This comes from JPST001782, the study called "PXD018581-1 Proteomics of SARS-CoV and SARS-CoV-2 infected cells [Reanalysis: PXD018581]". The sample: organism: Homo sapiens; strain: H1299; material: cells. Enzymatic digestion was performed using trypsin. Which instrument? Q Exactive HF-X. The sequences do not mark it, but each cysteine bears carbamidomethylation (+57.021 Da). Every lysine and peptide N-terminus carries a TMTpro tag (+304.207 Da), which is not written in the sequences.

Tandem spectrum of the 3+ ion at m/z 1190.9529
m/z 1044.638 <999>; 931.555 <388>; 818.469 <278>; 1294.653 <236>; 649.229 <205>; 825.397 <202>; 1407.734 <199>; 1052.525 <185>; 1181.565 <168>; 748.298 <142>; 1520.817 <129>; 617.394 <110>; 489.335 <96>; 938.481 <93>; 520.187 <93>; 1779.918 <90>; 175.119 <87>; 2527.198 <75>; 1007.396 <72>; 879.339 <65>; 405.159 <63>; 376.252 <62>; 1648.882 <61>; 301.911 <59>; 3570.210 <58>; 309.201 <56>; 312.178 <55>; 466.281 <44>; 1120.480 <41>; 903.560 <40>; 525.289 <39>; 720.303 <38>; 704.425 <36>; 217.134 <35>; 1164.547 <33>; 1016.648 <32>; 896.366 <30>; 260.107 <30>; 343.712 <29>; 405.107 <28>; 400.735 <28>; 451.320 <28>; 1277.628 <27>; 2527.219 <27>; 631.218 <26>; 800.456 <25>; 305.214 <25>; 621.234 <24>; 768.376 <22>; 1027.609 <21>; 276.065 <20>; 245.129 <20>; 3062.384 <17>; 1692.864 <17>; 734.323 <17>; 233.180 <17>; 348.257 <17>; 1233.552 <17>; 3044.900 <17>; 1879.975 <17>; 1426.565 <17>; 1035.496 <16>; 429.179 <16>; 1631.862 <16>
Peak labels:
* 1044.638 = b7
* 931.555 = b6
* 818.469 = b5
* 1294.653 = y11
* 649.229 = internal PFCDE
* 825.397 = y7
* 1407.734 = y12
* 1052.525 = y9
* 1181.565 = y10
* 748.298 = internal PFCDEV
* 1520.817 = y13
* 617.394 = b3
* 489.335 = b2
* 938.481 = y8
* 520.187 = internal PFCD
* 1779.918 = y15
* 175.119 = y1
* 2527.198 = y21
* 405.159 = internal PFC
* 376.252 = b1
* 1648.882 = y14
* 312.178 = y2
* 903.560 = a6
* 525.289 = y4
* 704.425 = b4
* 217.134 = internal PF-CO
* 1164.547 = y10-NH3
* 1016.648 = a7
* 260.107 = internal MQ
* 405.107 = internal CDE
* 1277.628 = y11-NH3
* 800.456 = b5-H2O
* 305.214 = intact tag
* 768.376 = y6
* 1027.609 = b7-NH3
* 276.065 = internal CD
* 245.129 = internal PF
* 1692.864 = b12
* 348.257 = a1
* 1035.496 = y9-NH3
* 1631.862 = y14-NH3
Proposed sequence: ALQSNIIPFCDEVMQLLLENLGNENVHR [low]; ALQSNILPFCDEVMQLLLENLGNENVHR [low]
Mass alone cannot separate the I and L versions.
Measured neutral mass: 3569.837 Da